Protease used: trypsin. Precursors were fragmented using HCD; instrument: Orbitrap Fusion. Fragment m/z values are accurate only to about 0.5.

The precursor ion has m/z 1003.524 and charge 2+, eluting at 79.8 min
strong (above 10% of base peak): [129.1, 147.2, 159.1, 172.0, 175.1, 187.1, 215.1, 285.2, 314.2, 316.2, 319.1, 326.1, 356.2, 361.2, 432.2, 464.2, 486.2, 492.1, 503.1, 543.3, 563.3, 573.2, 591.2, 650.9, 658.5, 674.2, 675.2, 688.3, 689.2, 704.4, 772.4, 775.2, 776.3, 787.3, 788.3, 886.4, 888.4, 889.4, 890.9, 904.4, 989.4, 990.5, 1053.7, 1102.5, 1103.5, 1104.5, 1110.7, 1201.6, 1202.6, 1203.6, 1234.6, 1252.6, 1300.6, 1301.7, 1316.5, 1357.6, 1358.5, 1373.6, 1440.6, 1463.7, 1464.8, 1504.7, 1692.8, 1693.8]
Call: TLVGN[Deamidated]GYVVITITPSEGER [0.95]
Calculated monoisotopic mass: 2005.0368 Da
Intensity explained: 63%
Cleavages seen: 13 of 18
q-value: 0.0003
Precursor neutral mass: 2005.033 Da
Residues the ladder does not order: T1-L2, G4-N5, P14-E16, G17-E18
Identified fragments:
m/z 175.1: y1
m/z 187.1: a2
m/z 215.1: b2
m/z 314.2: b3
m/z 361.2: y3
m/z 486.2: b5
m/z 543.3: b6
m/z 650.9: y12^2
m/z 674.2: y6
m/z 675.2: y6 isotope
m/z 688.3: b7-H2O
m/z 689.2: b7-NH3
m/z 775.2: y7
m/z 776.3: y7 isotope
m/z 787.3: b8-H2O
m/z 886.4: b9-H2O
m/z 888.4: y8
m/z 889.4: y8 isotope
m/z 904.4: b9
m/z 989.4: y9
m/z 990.5: y9 isotope
m/z 1102.5: y10
m/z 1103.5: y10 isotope
m/z 1201.6: y11
m/z 1202.6: y11 isotope
m/z 1300.6: y12
m/z 1301.7: y12 isotope
m/z 1463.7: y13
m/z 1464.8: y13 isotope
m/z 1692.8: y16
m/z 1693.8: y16 isotope